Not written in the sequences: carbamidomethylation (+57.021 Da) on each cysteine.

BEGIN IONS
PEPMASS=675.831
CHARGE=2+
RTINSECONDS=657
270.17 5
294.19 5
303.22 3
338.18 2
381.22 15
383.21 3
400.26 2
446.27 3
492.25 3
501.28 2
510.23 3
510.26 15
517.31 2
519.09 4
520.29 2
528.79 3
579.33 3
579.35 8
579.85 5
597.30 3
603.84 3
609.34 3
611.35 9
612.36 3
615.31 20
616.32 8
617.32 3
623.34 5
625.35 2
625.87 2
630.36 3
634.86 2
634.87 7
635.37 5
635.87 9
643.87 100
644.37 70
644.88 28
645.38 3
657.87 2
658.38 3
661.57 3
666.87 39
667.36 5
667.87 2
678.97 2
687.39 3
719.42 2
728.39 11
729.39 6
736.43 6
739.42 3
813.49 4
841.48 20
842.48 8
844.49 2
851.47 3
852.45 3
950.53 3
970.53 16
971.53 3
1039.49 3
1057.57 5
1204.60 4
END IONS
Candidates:
1. ERDVDLIESM[Oxidation]K (almost certain)
Theoretical neutral mass: 1349.6497 Da; Intensity explained: 40%; Species: Saccharomyces cerevisiae; Specificity: one end was not made by the enzyme
Interpreted peaks: 294.19 -> y2+; 381.22 -> y3+; 383.21 -> b3-H2O+; 492.25 -> y4-H2O+; 510.26 -> y4+; 597.30 -> b5-H2O+; 611.35 -> y10++; 615.31 -> b5+; 616.32 -> b5+ isotope; 623.34 -> y5+; 666.87 -> precursor-H2O++; 719.42 -> y6-NH3+; 728.39 -> b6+; 729.39 -> b6+ isotope; 736.43 -> y6+; 813.49 -> a7+; 841.48 -> b7+; 842.48 -> b7+ isotope; 851.47 -> y7+; 950.53 -> y8+; 970.53 -> b8+; 971.53 -> b8+ isotope; 1039.49 -> b9-H2O+; 1057.57 -> b9+

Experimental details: Sample from Saccharomyces cerevisiae. Sample details: strain: BY4741; material: isolated vacuoles; genotype: wild type; time: stationary phase. Protease: trypsin. MS2 resolution: low (0.5 m/z tolerance).